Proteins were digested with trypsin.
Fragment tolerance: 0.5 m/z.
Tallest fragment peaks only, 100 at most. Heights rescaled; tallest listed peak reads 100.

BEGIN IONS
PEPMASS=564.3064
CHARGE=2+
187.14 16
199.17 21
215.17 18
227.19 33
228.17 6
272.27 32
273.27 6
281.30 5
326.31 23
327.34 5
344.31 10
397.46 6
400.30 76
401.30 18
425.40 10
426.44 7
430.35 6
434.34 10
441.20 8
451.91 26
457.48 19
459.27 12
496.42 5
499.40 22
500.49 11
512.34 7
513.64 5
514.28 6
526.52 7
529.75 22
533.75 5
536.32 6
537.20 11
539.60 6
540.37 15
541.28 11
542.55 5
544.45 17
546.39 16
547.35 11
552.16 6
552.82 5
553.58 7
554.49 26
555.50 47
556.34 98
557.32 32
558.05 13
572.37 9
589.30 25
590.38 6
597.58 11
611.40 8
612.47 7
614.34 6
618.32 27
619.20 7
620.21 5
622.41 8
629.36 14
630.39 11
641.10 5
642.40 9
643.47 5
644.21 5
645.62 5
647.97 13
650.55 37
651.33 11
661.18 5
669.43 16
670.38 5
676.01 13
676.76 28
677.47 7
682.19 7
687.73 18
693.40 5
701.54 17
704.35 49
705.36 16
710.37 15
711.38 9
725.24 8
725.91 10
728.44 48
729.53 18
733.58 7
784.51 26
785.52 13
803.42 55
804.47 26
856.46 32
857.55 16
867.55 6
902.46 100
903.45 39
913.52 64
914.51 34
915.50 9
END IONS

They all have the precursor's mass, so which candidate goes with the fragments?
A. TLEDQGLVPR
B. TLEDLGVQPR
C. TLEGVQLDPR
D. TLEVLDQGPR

TLEDLGVQPR (B). Per candidate, the matched b and y ions number 12 for A, 16 for B, 10 for C and 10 for D.

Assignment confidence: very high
What each peak is:
272.27 → y2
400.30 → y3
499.40 → y4
556.34 → y5
669.43 → y6
784.51 → y7
913.52 → y8
457.48 → y8(2+)
215.17 → b2
344.31 → b3
459.27 → b4
572.37 → b5
629.36 → b6
728.44 → b7
856.46 → b8
326.31 → b3-H2O
441.20 → b4-H2O
611.40 → b6-H2O
710.37 → b7-H2O
187.14 → a2
555.50 → p-H2O(2+)
401.30 → y3 M+1
557.32 → y5 M+1
670.38 → y6 M+1
729.53 → b7 M+1
785.52 → y7 M+1
857.55 → b8 M+1
914.51 → y8 M+1